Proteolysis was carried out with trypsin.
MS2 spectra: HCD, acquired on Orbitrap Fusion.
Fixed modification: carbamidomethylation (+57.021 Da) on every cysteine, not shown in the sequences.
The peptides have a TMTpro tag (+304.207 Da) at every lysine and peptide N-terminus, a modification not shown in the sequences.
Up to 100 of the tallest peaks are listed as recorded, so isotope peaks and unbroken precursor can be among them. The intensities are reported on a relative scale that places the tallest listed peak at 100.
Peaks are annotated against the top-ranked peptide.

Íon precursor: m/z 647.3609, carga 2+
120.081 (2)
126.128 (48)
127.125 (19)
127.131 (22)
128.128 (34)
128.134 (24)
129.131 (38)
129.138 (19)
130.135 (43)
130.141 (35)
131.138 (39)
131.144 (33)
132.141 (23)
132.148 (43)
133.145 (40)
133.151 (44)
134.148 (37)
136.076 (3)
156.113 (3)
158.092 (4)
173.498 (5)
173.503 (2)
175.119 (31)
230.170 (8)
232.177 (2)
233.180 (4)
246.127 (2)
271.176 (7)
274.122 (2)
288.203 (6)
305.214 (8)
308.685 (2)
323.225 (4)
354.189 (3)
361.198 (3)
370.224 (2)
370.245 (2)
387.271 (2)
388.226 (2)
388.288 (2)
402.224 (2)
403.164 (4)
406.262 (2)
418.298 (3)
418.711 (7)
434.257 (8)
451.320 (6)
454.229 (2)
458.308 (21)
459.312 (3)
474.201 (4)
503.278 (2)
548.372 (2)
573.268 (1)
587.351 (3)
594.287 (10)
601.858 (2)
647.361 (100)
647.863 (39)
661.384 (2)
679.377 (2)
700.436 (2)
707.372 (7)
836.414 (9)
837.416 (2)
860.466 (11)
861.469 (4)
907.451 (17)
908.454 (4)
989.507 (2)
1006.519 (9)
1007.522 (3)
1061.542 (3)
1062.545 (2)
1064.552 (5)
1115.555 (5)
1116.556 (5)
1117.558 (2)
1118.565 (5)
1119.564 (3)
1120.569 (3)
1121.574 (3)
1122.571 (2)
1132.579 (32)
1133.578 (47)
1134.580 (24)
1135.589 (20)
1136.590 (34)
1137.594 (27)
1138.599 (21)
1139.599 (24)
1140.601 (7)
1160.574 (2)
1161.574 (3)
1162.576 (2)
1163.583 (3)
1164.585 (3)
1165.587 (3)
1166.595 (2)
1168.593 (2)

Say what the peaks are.
- reporter ion, 126.128
- reporter ion, 127.125
- reporter ion, 127.131
- reporter ion, 128.128
- reporter ion, 128.134
- reporter ion, 129.131
- reporter ion, 129.138
- reporter ion, 130.135
- reporter ion, 130.141
- reporter ion, 131.138
- reporter ion, 131.144
- reporter ion, 132.141
- reporter ion, 132.148
- reporter ion, 133.145
- reporter ion, 133.151
- reporter ion, 134.148
- y1-NH3, 158.092
- y1, 175.119
- y2-NH3, 271.176
- y2, 288.203
- cleaved tag, 305.214
- y3-NH3, 370.245
- y3, 387.271
- CIE internal, 403.164
- a1, 406.262
- b1, 434.257
- y4, 458.308
- y4 M+1, 459.312
- CIEA internal, 474.201
- y5, 587.351
- b2, 594.287
- precursor^2, 647.361
- precursor^2 M+1, 647.863
- a3, 679.377
- y6, 700.436
- b3, 707.372
- b4, 836.414
- b4 M+1, 837.416
- y7, 860.466
- y7 M+1, 861.469
- b5, 907.451
- b5 M+1, 908.454
- b6, 1006.519
- b6 M+1, 1007.522

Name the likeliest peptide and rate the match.
ECIEAVIR
Probability: 99%

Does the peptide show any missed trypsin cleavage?
Zero.